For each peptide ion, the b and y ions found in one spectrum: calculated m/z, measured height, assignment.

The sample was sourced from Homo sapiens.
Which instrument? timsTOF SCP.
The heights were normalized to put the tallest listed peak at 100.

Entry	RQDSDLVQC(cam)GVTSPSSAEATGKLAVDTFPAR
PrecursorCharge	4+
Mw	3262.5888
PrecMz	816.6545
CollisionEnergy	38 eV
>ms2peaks
301.630 69 [b5++]
343.209 23 [y3]
358.172 100 [b6++]
400.194 38 [b3]
407.706 80 [b7++]
438.732 66 [y8++]
487.226 58 [b4]
490.277 34 [y4]
551.751 74 [b9++]
559.322 44 [y10++]
580.262 66 [b10++]
591.325 91 [y5]
602.253 77 [b5]
629.796 63 [b11++]
673.875 47 [y13++]
680.320 28 [b12++]
706.352 15 [y6]
715.337 59 [b6]
738.396 47 [y14++]
805.420 20 [y7]
814.405 78 [b7]
815.878 51 [b15++]
817.431 17 [y16++]
860.947 27 [y17++]
876.457 48 [y8]
909.473 35 [y18++]
942.464 36 [b8]
952.989 43 [y19++]
959.434 17 [b18++]
989.541 9 [y9]
1003.513 38 [y20++]
1159.516 25 [b10]
1161.573 21 [y23++]
1258.584 8 [b11]
1275.706 8 [y12]
$$$$

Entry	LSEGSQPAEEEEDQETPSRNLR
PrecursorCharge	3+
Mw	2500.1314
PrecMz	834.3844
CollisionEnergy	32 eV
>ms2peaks
323.193 56 [y5++]
330.166 57 [b3]
371.720 49 [y6++]
387.187 31 [b4]
402.246 50 [y3]
422.243 48 [y7++]
474.219 36 [b5]
550.794 32 [y9++]
602.278 100 [b6]
608.307 53 [y10++]
645.379 44 [y5]
672.829 40 [y11++]
699.331 31 [b7]
737.350 64 [y12++]
770.368 17 [b8]
801.871 34 [y13++]
843.480 13 [y7]
866.393 25 [y14++]
899.411 26 [b9]
901.911 60 [y15++]
950.438 98 [y16++]
1014.467 13 [y17++]
1057.983 35 [y18++]
1086.494 28 [y19++]
1151.015 28 [y20++]
$$$$

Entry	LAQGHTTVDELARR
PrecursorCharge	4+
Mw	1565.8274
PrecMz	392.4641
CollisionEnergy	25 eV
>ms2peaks
258.174 30 [y4++]
322.696 51 [y5++]
331.220 13 [y2]
380.209 38 [y6++]
429.743 42 [y7++]
480.267 19 [y8++]
515.341 45 [y4]
530.791 100 [y9++]
627.831 76 [y11++]
644.384 38 [y5]
759.411 24 [y6]
858.479 12 [y7]
959.527 19 [y8]
$$$$

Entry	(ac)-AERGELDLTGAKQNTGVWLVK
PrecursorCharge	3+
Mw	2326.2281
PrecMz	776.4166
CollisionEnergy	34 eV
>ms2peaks
246.181 45 [y2]
359.265 100 [y3]
399.199 51 [b3]
545.345 62 [y4]
585.263 61 [b5]
586.843 49 [y10++]
698.347 47 [b6]
701.396 53 [y13++]
706.362 43 [b13++]
757.938 98 [y14++]
813.374 27 [b7]
842.418 58 [b16++]
891.953 17 [b17++]
926.458 19 [b8]
1044.584 32 [y9]
1155.564 38 [b11]
1411.718 30 [b13]
$$$$

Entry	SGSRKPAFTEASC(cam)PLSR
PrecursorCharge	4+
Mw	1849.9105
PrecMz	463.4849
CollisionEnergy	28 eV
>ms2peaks
236.648 44 [y4++]
262.151 22 [y2]
375.235 39 [y3]
388.194 16 [b4]
416.227 25 [b8++]
466.751 32 [b9++]
472.288 100 [y4]
516.289 33 [b5]
531.272 45 [b10++]
610.307 55 [b12++]
613.342 39 [b6]
684.379 15 [b7]
690.322 44 [b13++]
719.350 15 [y6]
790.388 30 [y7]
831.447 30 [b8]
919.430 22 [y8]
$$$$

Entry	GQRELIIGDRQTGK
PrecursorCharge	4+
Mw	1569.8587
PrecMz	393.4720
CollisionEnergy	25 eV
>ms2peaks
204.134 49 [y2]
305.182 32 [y3]
342.188 53 [b3]
381.199 100 [y7++]
437.741 34 [y8++]
471.231 52 [b4]
494.283 26 [y9++]
584.315 29 [b5]
589.342 27 [y5]
697.399 6 [b6]
704.369 8 [y6]
761.390 71 [y7]
874.474 5 [y8]
$$$$

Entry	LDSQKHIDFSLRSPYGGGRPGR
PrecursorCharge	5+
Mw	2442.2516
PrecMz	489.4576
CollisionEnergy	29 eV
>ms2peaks
329.193 100 [y3]
458.741 50 [y9++]
469.241 72 [b8++]
502.257 66 [y10++]
572.304 38 [b5]
599.337 29 [y6]
656.359 40 [y7]
680.366 16 [y13++]
753.900 53 [y14++]
867.955 57 [y16++]
$$$$

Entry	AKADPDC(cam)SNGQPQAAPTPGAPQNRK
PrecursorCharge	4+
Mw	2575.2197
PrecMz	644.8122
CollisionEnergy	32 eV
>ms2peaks
271.176 57 [b3]
321.688 70 [y5++]
379.661 58 [b7++]
386.203 35 [b4]
417.257 34 [y3]
434.243 8 [y8++]
483.256 29 [b5]
508.709 55 [b10++]
533.294 67 [y10++]
545.315 33 [y4]
572.738 80 [b11++]
604.331 24 [y12++]
642.368 27 [y5]
668.360 37 [y13++]
716.886 35 [y14++]
758.314 40 [b7]
770.427 29 [y7]
780.916 100 [y15++]
867.480 21 [y8]
959.389 41 [b9]
968.527 16 [y9]
1065.580 24 [y10]
1136.617 27 [y11]
$$$$